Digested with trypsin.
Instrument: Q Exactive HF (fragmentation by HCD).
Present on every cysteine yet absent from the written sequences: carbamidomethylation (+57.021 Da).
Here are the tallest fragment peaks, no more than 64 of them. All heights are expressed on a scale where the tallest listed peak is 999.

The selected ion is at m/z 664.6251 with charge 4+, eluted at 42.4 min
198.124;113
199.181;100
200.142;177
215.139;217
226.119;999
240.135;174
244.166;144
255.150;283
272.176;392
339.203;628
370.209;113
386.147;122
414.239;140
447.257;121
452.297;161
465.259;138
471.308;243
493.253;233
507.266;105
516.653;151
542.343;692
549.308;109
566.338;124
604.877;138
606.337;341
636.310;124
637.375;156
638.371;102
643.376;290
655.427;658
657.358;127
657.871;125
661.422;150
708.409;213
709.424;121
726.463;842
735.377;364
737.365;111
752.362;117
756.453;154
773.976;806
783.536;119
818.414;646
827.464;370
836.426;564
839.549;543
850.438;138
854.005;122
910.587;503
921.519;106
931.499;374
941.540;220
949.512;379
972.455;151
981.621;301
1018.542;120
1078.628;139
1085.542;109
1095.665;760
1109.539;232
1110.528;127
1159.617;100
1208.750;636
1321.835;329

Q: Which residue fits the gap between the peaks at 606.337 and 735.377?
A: Gap 129.040: glutamate (E), residue mass 129.043.

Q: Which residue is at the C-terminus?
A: It is lysine (K).

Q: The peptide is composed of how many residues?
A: The peptide is 25 residues long.

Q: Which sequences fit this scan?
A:
1) VAANHLETLCPQIINAALALAARPK (high)

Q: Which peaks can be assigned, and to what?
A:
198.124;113 int. PQ-CO
199.181;100 unassigned
200.142;177 unassigned
215.139;217 int. TL
226.119;999 int. PQ
240.135;174 unassigned
244.166;144 y2+
255.150;283 unassigned
272.176;392 unassigned
339.203;628 int. PQI
370.209;113 int. INAA
386.147;122 int. CPQ
414.239;140 unassigned
447.257;121 unassigned
452.297;161 unassigned
465.259;138 a5+
471.308;243 y4+
493.253;233 b5+
507.266;105 unassigned
516.653;151 unassigned
542.343;692 y5+
549.308;109 unassigned
566.338;124 unassigned
604.877;138 y12++
606.337;341 b6+
636.310;124 unassigned
637.375;156 unassigned
638.371;102 unassigned
643.376;290 unassigned
655.427;658 y6+
657.358;127 unassigned
657.871;125 unassigned
661.422;150 y13++
708.409;213 unassigned
709.424;121 unassigned
726.463;842 y7+
735.377;364 b7+
737.365;111 unassigned
752.362;117 unassigned
756.453;154 unassigned
773.976;806 y15++
783.536;119 unassigned
818.414;646 b8-H2O+
827.464;370 unassigned
836.426;564 b8+
839.549;543 y8+
850.438;138 unassigned
854.005;122 unassigned
910.587;503 y9+
921.519;106 a9+
931.499;374 b9-H2O+
941.540;220 unassigned
949.512;379 b9+
972.455;151 unassigned
981.621;301 y10+
1018.542;120 unassigned
1078.628;139 unassigned
1085.542;109 unassigned
1095.665;760 y11+
1109.539;232 b10+
1110.528;127 unassigned
1159.617;100 unassigned
1208.750;636 y12+
1321.835;329 y13+

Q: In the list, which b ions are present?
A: b5, b6, b7, b8, b9 and b10.